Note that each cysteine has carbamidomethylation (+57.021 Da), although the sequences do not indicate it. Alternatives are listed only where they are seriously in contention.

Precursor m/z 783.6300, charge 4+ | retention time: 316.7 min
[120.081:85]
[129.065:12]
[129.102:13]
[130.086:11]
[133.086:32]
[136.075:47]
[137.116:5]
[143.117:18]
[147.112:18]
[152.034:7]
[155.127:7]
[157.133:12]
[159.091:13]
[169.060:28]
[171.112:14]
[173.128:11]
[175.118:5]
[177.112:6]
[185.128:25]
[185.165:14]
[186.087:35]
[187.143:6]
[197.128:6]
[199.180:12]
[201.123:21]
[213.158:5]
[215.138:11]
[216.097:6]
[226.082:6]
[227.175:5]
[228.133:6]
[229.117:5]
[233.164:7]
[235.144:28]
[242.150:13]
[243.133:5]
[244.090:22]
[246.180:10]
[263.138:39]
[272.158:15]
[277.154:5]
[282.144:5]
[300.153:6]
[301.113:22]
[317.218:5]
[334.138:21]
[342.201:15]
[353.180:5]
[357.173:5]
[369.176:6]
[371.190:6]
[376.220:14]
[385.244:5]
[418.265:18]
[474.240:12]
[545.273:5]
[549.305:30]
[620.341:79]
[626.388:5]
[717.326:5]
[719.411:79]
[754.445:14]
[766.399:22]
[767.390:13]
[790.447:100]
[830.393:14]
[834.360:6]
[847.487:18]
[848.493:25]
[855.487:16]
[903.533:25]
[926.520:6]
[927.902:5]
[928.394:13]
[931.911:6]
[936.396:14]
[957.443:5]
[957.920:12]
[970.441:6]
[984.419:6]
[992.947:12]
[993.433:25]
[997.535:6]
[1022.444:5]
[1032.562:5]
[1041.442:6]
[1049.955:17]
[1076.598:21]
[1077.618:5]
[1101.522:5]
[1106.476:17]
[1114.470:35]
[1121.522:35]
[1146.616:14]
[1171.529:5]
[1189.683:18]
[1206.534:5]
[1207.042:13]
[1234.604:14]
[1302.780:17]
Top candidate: GQDMETEAHQNKLEEMINELAVAMTAVK picked at isotope +1 0.90
Mods: none
Intensity explained: 40%
Backbone bonds with an ion: 14 of 27
Protein: Transmembrane emp24 domain-containing protein 2 (TMED2, Q15363)
Protein's organism: Homo sapiens
Observed mass: 3130.491 Da (M+1 peak)
Residues the ladder does not order: G1-Q2, M4-M16
Ions assigned: {"790.447": "y8", "620.341": "y6", "719.411": "y7", "186.087": "b2", "1114.470": "b19++", "549.305": "y5", "169.060": "b2-NH3", "903.533": "y9", "301.113": "b3", "201.123": "y4-NH3++", "418.265": "y4", "147.112": "y1", "1049.955": "b18++", "272.158": "internal TAV", "936.396": "b16++", "1146.616": "y11", "242.150": "internal AVA", "129.102": "y1-H2O", "1207.042": "b21++ isotope", "130.086": "y1-NH3", "246.180": "y2", "1041.442": "b18-NH3++", "984.419": "b17-NH3++", "317.218": "y3", "1206.534": "b21++", "357.173": "internal INE"}

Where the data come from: Origin (species): Homo sapiens. Recorded for this sample: material: cells. The protein sample was treated with trypsin for digestion. MS2 fragmentation method: HCD.